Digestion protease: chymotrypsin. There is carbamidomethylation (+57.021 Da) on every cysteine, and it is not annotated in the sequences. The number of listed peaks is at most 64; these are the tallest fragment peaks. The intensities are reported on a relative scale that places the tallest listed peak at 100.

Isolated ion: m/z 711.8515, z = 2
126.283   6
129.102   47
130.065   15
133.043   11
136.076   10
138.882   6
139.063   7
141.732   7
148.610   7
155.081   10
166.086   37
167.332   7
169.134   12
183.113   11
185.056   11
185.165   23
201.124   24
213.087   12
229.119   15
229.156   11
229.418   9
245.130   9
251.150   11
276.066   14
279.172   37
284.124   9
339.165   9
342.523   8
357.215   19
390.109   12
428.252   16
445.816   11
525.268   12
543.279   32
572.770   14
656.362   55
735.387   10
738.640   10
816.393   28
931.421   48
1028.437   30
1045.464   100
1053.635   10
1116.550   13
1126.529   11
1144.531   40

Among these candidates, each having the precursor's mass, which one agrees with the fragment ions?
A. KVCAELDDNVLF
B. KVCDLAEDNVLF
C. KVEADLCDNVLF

C, sequence KVEADLCDNVLF. Looking at matched b and y ions, we get 7 for A, 7 for B and 11 for C.

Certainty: 0.99
Identified fragments: C(cam) immonium = 133.043 | y1 = 166.086 | int VE-CO = 201.124 | int VE = 229.119 | int CD = 276.066 | y2 = 279.172 | b3 = 357.215 | int CDN = 390.109 | b4 = 428.252 | b5-H2O = 525.268 | b5 = 543.279 | b10^2 = 572.770 | b6 = 656.362 | b7 = 816.393 | b8 = 931.421 | b9-NH3 = 1028.437 | b9 = 1045.464 | b10-H2O = 1126.529 | b10 = 1144.531